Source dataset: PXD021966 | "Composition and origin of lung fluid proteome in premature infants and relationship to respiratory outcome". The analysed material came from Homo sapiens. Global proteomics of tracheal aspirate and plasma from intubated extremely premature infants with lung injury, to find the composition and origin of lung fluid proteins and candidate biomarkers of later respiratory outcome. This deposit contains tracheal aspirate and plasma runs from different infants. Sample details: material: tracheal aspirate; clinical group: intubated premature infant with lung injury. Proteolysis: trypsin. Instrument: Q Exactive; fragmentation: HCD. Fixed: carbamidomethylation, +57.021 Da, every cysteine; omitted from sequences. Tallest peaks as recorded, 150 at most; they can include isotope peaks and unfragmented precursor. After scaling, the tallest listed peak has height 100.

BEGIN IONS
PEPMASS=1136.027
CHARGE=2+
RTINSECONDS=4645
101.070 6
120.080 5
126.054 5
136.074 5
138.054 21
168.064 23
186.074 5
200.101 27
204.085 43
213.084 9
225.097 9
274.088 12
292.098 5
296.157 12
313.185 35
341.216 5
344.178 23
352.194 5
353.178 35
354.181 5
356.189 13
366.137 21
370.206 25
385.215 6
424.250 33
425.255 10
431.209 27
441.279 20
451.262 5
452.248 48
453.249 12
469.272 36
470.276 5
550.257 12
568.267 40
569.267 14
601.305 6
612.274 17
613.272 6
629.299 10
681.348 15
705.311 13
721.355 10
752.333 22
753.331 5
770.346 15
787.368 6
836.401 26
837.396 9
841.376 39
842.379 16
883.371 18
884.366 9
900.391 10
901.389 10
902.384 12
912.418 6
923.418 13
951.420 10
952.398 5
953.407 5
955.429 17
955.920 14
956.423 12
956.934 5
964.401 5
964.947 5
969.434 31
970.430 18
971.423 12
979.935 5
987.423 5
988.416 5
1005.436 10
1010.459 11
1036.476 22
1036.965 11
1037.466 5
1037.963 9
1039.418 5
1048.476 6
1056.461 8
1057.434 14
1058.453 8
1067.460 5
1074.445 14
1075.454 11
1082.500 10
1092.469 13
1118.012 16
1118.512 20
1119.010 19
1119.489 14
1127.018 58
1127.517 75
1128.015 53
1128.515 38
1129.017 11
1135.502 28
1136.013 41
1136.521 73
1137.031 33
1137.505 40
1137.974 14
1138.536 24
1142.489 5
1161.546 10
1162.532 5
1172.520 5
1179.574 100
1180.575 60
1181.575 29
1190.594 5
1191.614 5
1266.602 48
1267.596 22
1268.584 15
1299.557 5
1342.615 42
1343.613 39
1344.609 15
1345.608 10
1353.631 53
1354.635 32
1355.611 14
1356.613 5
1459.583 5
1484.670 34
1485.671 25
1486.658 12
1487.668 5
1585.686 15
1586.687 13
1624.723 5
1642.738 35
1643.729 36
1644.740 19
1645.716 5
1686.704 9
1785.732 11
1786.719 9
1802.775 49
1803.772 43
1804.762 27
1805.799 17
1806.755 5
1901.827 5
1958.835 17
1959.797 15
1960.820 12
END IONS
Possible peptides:
1) QALGVCGTMSSPLQCIHSPDL: almost certain
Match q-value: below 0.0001 | Observed mass: 2270.039 Da | Cleavage: one end was not made by the enzyme | Order not fixed by the main ion series: Q1-A2, G7-T8, P12-L13, P19-L21
Peak assignments: 101.070 -> a(1), 200.101 -> b(2), 213.084 -> int. PD, 225.097 -> int. HS, 296.157 -> b(3)-NH3, 313.185 -> b(3), 341.216 -> int. ALGV, 344.178 -> y(3), 352.194 -> b(4)-H2O, 353.178 -> b(4)-NH3, 354.181 -> b(4)-NH3 M+1, 370.206 -> b(4), 431.209 -> y(4), 441.279 -> a(5), 451.262 -> b(5)-H2O, 452.248 -> b(5)-NH3, 453.249 -> b(5)-NH3 M+1, 469.272 -> b(5), 470.276 -> b(5) M+1, 550.257 -> y(5)-H2O, 568.267 -> y(5), 569.267 -> y(5) M+1, 601.305 -> a(6), 612.274 -> b(6)-NH3, 613.272 -> b(6)-NH3 M+1, 629.299 -> b(6), 681.348 -> y(6), 770.346 -> b(8)-NH3, 787.368 -> b(8), 841.376 -> y(7), 842.379 -> y(7) M+1, 900.391 -> b(9)-H2O, 901.389 -> b(9)-H2O M+1, 951.420 -> y(17) 2+, 955.429 -> b(18)-H2O 2+, 969.434 -> y(8), 970.430 -> y(8) M+1, 979.935 -> y(18) 2+, 987.423 -> b(10)-H2O, 1005.436 -> b(10), 1036.476 -> y(19) 2+, 1092.469 -> b(11), 1127.018 -> parent-H2O 2+, 1127.517 -> parent-H2O 2+ M+1, 1128.015 -> parent-H2O 2+ M+2, 1128.515 -> parent-H2O 2+ M+3, 1136.013 -> parent 2+, 1136.521 -> parent 2+ M+1, 1137.031 -> parent 2+ M+2, 1162.532 -> y(10)-NH3, 1179.574 -> y(10), 1180.575 -> y(10) M+1, 1181.575 -> y(10) M+2, 1266.602 -> y(11), 1267.596 -> y(11) M+1, 1353.631 -> y(12), 1354.635 -> y(12) M+1, 1484.670 -> y(13), 1485.671 -> y(13) M+1, 1624.723 -> y(15)-H2O, 1642.738 -> y(15), 1643.729 -> y(15) M+1, 1644.740 -> y(15) M+2, 1785.732 -> y(16)-NH3, 1802.775 -> y(16), 1803.772 -> y(16) M+1, 1804.762 -> y(16) M+2, 1901.827 -> y(17)